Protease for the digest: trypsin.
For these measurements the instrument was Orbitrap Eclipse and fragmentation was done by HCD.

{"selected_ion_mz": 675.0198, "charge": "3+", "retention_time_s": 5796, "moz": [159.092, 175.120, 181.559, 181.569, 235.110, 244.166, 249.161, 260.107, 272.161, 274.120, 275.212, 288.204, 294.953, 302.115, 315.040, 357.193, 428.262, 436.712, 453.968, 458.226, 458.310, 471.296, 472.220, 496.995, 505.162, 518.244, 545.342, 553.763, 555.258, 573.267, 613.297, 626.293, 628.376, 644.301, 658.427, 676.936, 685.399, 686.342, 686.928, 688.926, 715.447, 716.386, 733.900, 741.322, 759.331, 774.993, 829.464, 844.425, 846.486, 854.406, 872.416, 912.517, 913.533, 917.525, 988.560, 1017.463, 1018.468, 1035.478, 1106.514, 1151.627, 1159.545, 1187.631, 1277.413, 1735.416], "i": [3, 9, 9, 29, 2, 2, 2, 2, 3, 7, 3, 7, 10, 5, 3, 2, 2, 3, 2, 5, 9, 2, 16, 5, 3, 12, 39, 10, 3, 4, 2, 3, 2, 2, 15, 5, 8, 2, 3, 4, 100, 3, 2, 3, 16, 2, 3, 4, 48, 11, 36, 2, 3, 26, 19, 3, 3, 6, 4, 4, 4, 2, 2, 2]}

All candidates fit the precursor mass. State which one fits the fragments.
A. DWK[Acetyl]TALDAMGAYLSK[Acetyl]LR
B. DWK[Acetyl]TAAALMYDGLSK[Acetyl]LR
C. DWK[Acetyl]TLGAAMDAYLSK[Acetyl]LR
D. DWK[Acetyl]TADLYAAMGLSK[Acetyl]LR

Option D. Match counts for b and y ions: 12 for A, 10 for B, 9 for C and 21 for D.

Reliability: 0.90
Fragment ions: immonium W (159.092), y1 (175.120), internal-YA (235.110), internal-K[Acetyl]T-28 (244.166), internal-AMG (260.107), internal-K[Acetyl]T (272.161), a2 (274.120), y2 (288.204), b2 (302.115), internal-WK[Acetyl] (357.193), b7^2+ (436.712), internal-K[Acetyl]TAD (458.226), y3 (458.310), b3 (472.220), b8^2+ (518.244), y4 (545.342), b9^2+ (553.763), b4-18 (555.258), b4 (573.267), b5-18 (626.293), b5 (644.301), y5 (658.427), y6 (715.447), b6-18 (741.322), b6 (759.331), y7-17 (829.464), a7 (844.425), y7 (846.486), b7-18 (854.406), b7 (872.416), y8 (917.525), y9 (988.560), b8-18 (1017.463), b8-18 isotope (1018.468), b8 (1035.478), b9 (1106.514), y10 (1151.627), b10-18 (1159.545)